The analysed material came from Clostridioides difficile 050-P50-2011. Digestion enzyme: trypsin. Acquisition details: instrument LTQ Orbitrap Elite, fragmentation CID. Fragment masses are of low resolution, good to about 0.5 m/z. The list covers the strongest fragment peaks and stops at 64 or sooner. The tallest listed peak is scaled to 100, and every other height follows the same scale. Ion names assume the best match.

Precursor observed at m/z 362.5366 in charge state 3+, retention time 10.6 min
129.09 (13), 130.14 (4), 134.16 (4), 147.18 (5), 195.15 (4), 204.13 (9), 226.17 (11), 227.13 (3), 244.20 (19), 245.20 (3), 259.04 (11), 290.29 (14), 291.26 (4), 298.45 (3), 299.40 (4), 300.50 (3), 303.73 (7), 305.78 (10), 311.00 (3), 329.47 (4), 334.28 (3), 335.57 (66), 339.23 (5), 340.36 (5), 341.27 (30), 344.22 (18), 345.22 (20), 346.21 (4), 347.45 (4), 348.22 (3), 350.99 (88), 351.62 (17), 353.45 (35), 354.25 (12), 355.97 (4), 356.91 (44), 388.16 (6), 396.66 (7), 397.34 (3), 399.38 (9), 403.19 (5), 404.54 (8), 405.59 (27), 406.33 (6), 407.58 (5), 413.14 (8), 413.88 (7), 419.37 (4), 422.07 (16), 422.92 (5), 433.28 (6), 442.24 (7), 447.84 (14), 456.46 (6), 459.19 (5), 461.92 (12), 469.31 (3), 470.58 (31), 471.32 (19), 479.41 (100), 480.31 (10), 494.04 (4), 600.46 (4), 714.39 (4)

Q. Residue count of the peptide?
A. Residues: 9.

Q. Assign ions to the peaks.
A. y(1)-H2O 129.09; y(1) 147.18; b(2)-NH3 or y(2)-H2O 226.17; y(2) 244.20; b(7) 2+ or y(7) 2+ 422.07; b(8) 2+ 470.58; y(4) 471.32; y(8) 2+ 479.41; y(5) 600.46

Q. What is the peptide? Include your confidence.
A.
  KNDKENIPK | 0.99